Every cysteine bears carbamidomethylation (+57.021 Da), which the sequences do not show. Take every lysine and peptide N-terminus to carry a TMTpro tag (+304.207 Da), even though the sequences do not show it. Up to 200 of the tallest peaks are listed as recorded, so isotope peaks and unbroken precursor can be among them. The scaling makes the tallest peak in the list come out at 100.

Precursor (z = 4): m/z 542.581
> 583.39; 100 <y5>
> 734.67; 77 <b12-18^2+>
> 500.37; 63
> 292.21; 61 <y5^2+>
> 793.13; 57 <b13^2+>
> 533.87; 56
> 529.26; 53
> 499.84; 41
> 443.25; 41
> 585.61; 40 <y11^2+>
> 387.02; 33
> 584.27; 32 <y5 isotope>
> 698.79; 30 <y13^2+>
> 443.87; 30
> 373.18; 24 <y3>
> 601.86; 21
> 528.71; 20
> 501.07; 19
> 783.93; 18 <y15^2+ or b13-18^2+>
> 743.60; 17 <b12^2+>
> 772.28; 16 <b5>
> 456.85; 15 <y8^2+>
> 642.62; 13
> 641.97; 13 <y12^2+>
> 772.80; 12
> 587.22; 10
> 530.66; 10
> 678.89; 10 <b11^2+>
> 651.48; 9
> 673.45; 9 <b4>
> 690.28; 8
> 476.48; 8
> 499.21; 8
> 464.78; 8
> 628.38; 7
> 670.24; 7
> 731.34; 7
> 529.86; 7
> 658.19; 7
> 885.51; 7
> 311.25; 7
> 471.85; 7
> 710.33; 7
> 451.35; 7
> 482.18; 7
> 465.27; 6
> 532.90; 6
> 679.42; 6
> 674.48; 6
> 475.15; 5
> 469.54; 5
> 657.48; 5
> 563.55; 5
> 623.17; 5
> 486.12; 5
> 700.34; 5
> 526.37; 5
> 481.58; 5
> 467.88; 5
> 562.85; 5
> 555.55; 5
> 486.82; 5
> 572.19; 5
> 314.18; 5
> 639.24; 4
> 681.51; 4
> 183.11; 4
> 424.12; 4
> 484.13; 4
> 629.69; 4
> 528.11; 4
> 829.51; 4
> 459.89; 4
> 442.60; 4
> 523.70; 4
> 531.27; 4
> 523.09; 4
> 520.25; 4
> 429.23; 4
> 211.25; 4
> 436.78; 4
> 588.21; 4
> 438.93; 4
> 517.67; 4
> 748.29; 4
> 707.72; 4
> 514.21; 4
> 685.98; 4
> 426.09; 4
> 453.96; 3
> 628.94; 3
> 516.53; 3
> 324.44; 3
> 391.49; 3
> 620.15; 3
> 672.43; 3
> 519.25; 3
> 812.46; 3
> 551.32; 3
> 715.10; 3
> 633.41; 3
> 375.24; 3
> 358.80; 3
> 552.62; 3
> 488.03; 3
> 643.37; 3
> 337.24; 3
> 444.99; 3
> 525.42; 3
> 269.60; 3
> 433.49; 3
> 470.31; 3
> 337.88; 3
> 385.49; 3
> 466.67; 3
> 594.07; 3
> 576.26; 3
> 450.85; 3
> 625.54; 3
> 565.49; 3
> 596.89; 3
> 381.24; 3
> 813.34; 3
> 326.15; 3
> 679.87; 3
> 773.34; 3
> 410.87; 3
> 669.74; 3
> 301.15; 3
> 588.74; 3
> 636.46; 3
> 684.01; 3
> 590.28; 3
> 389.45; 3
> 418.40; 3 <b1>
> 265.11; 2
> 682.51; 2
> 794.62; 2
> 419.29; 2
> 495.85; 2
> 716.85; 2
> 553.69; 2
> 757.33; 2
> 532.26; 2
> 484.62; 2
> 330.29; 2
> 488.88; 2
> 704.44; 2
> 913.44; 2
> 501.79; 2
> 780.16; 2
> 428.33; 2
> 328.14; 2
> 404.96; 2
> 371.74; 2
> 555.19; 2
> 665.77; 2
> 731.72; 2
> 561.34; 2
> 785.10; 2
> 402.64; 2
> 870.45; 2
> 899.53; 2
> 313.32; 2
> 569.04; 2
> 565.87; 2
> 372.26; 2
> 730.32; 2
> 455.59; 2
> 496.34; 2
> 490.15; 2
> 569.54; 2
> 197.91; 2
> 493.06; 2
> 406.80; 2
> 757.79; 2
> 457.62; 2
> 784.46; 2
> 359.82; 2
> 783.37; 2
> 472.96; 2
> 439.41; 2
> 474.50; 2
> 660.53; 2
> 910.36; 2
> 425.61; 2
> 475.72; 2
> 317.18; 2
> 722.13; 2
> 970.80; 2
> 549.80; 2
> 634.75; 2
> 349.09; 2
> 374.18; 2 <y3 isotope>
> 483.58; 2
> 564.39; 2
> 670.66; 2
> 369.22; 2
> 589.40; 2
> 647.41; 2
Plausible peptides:
1. LSPAVLLSGLTEVPIPTR, firm
Matched intensity: 34%
Cleavages seen: 10 of 17
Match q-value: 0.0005
Protein match: Electroneutral sodium bicarbonate exchanger 1 (Slc4a8, Q8JZR6)
Organism: Mus musculus
Precursor neutral mass: 2166.295 Da

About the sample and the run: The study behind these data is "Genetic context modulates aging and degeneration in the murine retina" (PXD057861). organism=Mus musculus. Conditions of this sample: material: retina; mixed conditions: nine mouse strains at 4, 12 and 18 months, both sexes, plus pooled carrier channel. Digestion enzyme: trypsin. Fragmentation was carried out by CID, with Orbitrap Eclipse as the instrument. Expect fragment mass errors of up to 0.5 m/z.